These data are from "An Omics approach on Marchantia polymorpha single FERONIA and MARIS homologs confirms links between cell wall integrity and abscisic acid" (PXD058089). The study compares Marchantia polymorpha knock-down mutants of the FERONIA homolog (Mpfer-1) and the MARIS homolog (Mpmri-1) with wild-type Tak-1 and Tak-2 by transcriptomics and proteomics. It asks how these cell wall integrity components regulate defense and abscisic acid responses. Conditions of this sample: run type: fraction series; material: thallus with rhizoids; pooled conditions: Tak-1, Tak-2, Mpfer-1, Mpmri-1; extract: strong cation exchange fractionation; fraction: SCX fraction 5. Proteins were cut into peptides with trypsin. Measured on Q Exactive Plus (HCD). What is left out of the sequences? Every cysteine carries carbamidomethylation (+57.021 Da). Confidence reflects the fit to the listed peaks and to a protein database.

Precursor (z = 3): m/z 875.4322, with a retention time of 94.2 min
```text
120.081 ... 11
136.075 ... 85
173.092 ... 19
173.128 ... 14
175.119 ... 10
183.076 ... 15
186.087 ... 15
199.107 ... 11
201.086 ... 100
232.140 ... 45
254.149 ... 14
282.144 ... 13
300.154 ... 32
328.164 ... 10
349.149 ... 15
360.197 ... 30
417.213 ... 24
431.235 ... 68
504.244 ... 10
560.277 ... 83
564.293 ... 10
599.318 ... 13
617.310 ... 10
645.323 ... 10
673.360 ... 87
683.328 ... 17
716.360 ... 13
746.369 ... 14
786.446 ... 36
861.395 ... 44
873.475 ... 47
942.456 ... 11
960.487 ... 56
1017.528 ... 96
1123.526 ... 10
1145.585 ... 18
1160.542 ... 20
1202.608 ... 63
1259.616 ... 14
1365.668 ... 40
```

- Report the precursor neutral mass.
  A neutral mass of 2623.275 Da follows from (m/z − 1.00728) × 3.

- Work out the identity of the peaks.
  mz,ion
175.119,y1
232.140,y2
360.197,y3
431.235,y4
560.277,y5
673.360,y6
786.446,y7
873.475,y8
1017.528,y10
1145.585,y11
1202.608,y12
1365.668,y13
201.086,b2
300.154,b3
645.323,b6
716.360,b7
1160.542,b11
1259.616,b12
564.293,y11-18^2
183.076,b2-18
282.144,b3-18
173.092,a2
186.087,internal-GQ
199.107,internal-PT
349.149,internal-YGQ
417.213,internal-PTFA
504.244,internal-PTFAS
120.081,Imm-F
136.075,Imm-Y

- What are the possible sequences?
  EAVPTFASLEDVYGQGSSLLEAQGR
Certainty: very high, 99%
Competing matches: -

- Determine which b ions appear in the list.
  b2, b3, b6, b7, b11 and b12.

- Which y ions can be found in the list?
  y1, y2, y3, y4, y5, y6, y7, y8, y10, y11, y12 and y13.

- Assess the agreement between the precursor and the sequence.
  The error is -0.7 ppm, given a calculated m/z of 875.4328.

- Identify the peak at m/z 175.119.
  For m/z 175.119, the assignment is y1: the last residue (R), charge 1+.